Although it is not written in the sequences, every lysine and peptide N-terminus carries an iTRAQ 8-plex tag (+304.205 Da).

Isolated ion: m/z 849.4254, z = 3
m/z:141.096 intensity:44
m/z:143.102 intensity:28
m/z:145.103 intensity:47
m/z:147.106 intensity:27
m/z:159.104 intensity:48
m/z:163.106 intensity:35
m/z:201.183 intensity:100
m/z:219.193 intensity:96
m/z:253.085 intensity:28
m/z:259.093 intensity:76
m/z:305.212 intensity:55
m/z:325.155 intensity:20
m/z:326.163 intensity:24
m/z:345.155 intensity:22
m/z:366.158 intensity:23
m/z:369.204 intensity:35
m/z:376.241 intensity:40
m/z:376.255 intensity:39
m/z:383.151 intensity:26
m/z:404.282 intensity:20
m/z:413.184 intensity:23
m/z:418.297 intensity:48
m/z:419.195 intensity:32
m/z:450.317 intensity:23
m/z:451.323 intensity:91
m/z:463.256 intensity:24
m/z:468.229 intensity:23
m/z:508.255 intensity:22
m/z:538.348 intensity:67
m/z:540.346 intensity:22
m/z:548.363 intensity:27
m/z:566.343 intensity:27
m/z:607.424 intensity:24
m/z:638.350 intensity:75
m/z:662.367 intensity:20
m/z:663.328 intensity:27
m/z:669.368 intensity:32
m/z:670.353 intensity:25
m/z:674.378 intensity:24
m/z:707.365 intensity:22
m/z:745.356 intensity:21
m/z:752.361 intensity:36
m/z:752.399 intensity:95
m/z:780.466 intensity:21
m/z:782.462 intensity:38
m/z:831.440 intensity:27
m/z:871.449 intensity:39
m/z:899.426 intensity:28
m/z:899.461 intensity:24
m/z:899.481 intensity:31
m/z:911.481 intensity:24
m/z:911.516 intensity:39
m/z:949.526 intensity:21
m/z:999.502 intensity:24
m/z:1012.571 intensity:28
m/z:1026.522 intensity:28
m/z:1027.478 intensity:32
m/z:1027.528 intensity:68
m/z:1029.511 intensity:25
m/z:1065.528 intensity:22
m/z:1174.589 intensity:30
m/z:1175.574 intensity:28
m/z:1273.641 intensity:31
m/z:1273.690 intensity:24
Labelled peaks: 451.323 y1 +K | 538.348 y2 +S | 782.462 y4 +IM | 911.516 y5 +E | 1012.571 y6 +T | 1273.690 y8 +NF | 376.255 b1 +A | 638.350 b3 +FD | 752.399 b4 +N | 899.461 b5 +F | 1027.528 b6 +Q | 1174.589 b7 +F | 1273.641 b8 +V | 508.255 int(FVNF) | 305.212 whole tag
Rank 1: AFDNFQFVNFTEIMSK
Est. probability: 99%
Other possibilities: none
Modifications: only the fixed ones
Elemental formula: C104[13C]14H176N26[15N]2O32S
Calculated mass: 2545.3137 Da
Precursor mass error: -23.3 ppm
Bonds covered: 12 of 15
Stretches of unproven order: F2-D3, N9-F10, I13-M14

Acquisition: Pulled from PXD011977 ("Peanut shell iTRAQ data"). This sample is of Arachis hypogaea origin. Sample conditions: run type: fraction series; material: shell; extract: high-pH reversed-phase peptide fraction; itraq channels: mixed treatment conditions. Proteins were subjected to digestion with trypsin. MS instrument: TripleTOF 5600.